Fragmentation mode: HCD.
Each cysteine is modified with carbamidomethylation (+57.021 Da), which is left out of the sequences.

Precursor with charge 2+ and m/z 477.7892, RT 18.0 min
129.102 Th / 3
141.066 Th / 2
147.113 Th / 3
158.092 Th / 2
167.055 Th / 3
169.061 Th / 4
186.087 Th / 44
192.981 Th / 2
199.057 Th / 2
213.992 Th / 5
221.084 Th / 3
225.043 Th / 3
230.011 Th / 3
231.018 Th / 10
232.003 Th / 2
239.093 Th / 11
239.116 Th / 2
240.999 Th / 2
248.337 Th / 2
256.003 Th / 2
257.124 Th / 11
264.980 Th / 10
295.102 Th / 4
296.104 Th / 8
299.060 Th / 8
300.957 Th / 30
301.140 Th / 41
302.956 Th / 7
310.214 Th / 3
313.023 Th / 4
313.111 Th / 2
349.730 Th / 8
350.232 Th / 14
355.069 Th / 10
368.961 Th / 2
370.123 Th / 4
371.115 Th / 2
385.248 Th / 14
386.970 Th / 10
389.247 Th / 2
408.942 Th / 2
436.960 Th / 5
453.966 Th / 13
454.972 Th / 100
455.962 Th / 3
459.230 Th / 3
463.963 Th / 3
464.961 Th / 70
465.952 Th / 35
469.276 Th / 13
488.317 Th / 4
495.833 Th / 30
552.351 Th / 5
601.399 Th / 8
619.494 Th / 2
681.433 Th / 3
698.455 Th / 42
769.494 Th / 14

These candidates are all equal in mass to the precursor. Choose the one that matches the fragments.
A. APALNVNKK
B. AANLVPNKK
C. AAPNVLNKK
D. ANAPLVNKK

Answer: D

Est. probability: 99%
Identified fragments: 186.09 (b2); 698.46 (y6); 769.49 (y7); 385.25 (y7++); 469.28 (precursor-NH3++); 257.12 (b3); 601.40 (y5); 349.73 (y6++); 552.35 (int. PLVNK); 488.32 (y4); 169.06 (b2-NH3); 129.10 (y1-H2O); 310.21 (int. PLV); 147.11 (y1); 681.43 (y6-NH3); 389.25 (y3); 239.12 (b3-H2O); 158.09 (a2)